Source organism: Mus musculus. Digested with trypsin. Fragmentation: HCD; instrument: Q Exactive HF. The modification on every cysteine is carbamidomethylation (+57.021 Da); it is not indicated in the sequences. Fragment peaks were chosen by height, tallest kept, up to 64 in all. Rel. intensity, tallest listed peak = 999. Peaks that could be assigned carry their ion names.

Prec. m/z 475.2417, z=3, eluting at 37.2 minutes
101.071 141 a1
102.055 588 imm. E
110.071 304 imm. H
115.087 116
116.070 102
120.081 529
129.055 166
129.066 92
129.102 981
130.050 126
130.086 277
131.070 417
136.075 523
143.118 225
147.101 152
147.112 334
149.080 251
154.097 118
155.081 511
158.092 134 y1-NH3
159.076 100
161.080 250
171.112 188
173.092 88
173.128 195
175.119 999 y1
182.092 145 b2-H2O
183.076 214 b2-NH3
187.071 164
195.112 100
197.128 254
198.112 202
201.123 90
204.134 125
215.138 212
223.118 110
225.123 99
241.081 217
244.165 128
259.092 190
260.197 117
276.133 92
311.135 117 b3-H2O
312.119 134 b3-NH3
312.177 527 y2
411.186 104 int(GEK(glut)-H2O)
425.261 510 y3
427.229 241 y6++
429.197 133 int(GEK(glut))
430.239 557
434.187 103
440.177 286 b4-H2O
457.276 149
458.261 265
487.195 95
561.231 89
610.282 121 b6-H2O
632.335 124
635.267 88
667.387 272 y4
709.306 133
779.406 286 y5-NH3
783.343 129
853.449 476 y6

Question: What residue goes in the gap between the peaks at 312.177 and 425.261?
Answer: The peaks are 113.084 apart, matching leucine or isoleucine (L/I) with residue mass 113.084.

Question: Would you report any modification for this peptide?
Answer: Yes, it bears glutarylation on K8.

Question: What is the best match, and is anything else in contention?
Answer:
1) QAEEIGEK(glut)LHR (90%)

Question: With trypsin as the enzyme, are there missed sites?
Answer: No, none.

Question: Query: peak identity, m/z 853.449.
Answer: m/z: 853.449 | Ion: y6 | Description: the last 6 residues (GEKLHR), charge 1+

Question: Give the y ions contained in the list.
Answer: y1, y2, y3, y4 and y6.

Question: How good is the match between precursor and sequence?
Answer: Theory gives m/z 475.2440; the error is then -4.9 ppm.